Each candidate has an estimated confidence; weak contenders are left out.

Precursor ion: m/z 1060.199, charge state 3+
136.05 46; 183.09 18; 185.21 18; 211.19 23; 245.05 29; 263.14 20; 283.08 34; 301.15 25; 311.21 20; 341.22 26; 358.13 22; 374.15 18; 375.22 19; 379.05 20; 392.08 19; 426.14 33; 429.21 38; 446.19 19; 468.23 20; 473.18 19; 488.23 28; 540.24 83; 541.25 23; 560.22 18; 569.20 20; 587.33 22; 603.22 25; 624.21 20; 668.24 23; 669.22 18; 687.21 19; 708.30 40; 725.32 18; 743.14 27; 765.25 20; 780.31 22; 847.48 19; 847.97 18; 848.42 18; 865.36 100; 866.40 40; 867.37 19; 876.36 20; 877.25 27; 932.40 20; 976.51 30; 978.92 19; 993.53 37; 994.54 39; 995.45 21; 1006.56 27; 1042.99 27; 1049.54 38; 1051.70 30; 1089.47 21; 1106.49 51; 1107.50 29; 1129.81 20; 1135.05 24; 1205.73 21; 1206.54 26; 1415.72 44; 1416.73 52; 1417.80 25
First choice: YFDELQDAIEYVGGYPIVIKPLDGNHGR - 0.90
Explained intensity: 40%
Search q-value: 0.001
Taxon: Trichodesmium erythraeum
Precursor neutral mass: 3177.575 Da
Order not fixed by the main ion series: Y1-F2, E4-L5, Q6-D7, A8-I9, E10-Y15, P16-I17, P21-D23, G24-N25, H26-R28
Fragment matches: 136.05 -> Y immonium, 185.21 -> y(3)^2, 283.08 -> a(2), 311.21 -> b(2), 426.14 -> b(3), 540.24 -> y(5), 541.25 -> y(5) 13C, 668.24 -> b(5), 708.30 -> y(13)^2, 865.36 -> y(8), 866.40 -> y(8) 13C, 993.53 -> y(9), 1042.99 -> y(19)^2, 1106.49 -> y(10), 1107.50 -> y(10) 13C, 1135.05 -> y(21)^2, 1205.73 -> y(11), 1206.54 -> b(10)-18 or b(21)^2, 1415.72 -> y(13)

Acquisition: Sample source (organism): Trichodesmium erythraeum IMS101. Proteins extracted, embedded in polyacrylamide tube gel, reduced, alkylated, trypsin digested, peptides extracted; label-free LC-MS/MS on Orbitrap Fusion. Recorded for this sample: strain: IMS101. The proteins underwent trypsin digestion. MS/MS acquired on Orbitrap Fusion. MS2 resolution: low (0.5 m/z tolerance).